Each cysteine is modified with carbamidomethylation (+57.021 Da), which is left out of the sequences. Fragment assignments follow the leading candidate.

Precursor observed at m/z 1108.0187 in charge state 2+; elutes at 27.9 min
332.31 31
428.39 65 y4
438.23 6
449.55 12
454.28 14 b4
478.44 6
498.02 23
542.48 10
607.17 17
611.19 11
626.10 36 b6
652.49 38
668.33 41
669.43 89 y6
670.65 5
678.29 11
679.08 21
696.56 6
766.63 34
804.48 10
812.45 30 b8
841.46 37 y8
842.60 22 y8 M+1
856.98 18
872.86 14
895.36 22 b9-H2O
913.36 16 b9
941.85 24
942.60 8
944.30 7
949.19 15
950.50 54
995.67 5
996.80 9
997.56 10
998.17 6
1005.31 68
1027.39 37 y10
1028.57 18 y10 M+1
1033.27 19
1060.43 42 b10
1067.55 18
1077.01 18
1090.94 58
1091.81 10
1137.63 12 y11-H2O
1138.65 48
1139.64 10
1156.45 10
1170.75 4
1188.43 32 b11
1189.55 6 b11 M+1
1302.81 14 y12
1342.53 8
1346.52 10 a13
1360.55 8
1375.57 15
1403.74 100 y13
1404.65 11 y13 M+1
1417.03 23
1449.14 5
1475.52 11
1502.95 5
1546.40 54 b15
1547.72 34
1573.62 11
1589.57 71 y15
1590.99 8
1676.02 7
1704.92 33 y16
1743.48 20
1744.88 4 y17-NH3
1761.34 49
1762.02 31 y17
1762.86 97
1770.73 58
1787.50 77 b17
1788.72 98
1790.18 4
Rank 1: GMQHGDSVTFQGEGDQIPGVR
Certainty: very high
Precursor error: +4.7 ppm
Matched intensity: 43%
Bonds covered: 10 of 20
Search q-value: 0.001
From protein: Chaperone protein DnaJ, putative (30J2.30, Q585V4)
Position in protein: 218-238
Stretches of unproven order: G1-H4, S7-V8, G12-E13, G14-D15, Q16-I17, P18-R21

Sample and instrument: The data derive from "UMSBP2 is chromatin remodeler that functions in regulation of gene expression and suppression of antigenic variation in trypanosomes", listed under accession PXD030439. Sample source (organism): Trypanosoma brucei. The sample: material: cell lysate; treatment: affinity pull-down with TbUMSBP2 bait; extract: high-salt eluate, SDS-PAGE gel band, tryptic digest. Cleaved with trypsin. The instrument in this experiment was LTQ Orbitrap; ions were fragmented by CID. Fragment masses are of low resolution, good to about 0.5 m/z.